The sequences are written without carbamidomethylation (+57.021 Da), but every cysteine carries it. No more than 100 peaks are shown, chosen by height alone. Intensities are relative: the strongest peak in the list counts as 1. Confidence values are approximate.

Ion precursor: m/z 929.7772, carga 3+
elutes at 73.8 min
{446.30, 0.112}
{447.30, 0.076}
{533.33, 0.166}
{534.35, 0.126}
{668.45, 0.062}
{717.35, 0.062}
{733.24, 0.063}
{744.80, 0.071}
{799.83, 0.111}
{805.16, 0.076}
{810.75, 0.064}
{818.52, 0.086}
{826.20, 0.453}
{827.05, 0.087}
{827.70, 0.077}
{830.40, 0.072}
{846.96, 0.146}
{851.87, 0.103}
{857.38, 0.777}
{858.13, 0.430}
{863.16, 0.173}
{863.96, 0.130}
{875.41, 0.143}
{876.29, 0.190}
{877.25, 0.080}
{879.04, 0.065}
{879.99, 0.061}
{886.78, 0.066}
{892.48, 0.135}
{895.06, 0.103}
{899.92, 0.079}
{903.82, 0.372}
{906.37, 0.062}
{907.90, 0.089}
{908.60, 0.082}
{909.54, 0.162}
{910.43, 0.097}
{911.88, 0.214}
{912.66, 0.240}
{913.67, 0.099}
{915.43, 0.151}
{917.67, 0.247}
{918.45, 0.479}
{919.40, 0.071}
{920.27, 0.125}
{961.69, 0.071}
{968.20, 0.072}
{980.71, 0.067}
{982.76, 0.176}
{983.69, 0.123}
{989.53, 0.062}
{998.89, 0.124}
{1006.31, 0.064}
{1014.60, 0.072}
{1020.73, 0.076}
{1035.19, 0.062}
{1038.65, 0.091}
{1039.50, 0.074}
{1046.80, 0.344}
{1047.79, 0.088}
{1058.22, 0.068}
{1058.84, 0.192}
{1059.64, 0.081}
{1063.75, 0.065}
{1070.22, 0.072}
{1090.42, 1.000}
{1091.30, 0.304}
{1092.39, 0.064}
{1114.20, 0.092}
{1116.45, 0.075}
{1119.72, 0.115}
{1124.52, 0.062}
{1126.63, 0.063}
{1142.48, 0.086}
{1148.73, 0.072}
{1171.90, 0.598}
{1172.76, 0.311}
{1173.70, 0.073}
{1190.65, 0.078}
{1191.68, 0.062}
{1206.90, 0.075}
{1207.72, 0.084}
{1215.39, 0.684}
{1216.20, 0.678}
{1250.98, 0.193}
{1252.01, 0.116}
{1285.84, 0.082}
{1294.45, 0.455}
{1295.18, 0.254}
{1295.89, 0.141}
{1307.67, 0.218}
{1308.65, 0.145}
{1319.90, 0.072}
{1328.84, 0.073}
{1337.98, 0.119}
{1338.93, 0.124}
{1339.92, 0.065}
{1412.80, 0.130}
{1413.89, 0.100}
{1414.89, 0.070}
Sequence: ISSASYSQDVVYLQQQLHAYAMER
Reliability: 90%
Other candidates: none in contention
Elemental formula: C122H187N33O40S
Precursor mass error: -8.5 ppm
Explained intensity: 28%
Backbone bonds with an ion: 10 of 23
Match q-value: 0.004
Protein's organism: Mus musculus
Observed mass: 2786.310 Da
Order not shown by the fragments: D9-V10, Y12-R24
Annotation: 446.30: b5, 826.20: y13^2, 875.41: y14^2, 982.76: y16^2, 1038.65: b10, 1039.50: b10 iso1, 1046.80: y17^2, 1090.42: y18^2, 1171.90: y19^2, 1215.39: y20^2, 1250.98: y21^2, 1294.45: y22^2, 1337.98: y23^2

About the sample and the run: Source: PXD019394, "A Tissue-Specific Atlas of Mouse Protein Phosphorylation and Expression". Biological source: Mus musculus. Recorded for this sample: run type: fraction series; material: brain; extract: whole proteome, in-gel tryptic digest; fraction: 2. Protease: trypsin. Data were collected with CID fragmentation on LTQ Orbitrap. MS2 resolution: low (0.5 m/z tolerance).